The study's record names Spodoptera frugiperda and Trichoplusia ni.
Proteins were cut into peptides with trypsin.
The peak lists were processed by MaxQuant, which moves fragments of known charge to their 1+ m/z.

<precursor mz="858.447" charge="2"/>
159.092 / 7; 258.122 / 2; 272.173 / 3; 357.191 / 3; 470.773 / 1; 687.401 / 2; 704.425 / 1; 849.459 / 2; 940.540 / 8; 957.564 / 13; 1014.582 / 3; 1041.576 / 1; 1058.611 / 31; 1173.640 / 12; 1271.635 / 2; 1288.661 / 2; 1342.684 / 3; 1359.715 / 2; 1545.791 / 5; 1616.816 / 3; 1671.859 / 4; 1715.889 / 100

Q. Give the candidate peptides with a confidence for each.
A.
1. VAWADDTPGVLYRPR (firm)

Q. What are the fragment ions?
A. imm(W) = 159.092, internal AW = 258.122, y2 = 272.173, b3 = 357.191, y8-NH3^2 = 470.773, y5-NH3 = 687.401, y5 = 704.425, y8-NH3 = 940.540, y8 = 957.564, y9-NH3 = 1041.576, y9 = 1058.611, y10 = 1173.640, y11-NH3 = 1271.635, y11 = 1288.661, y12-NH3 = 1342.684, y12 = 1359.715, y13 = 1545.791, y14 = 1616.816, prec = 1715.889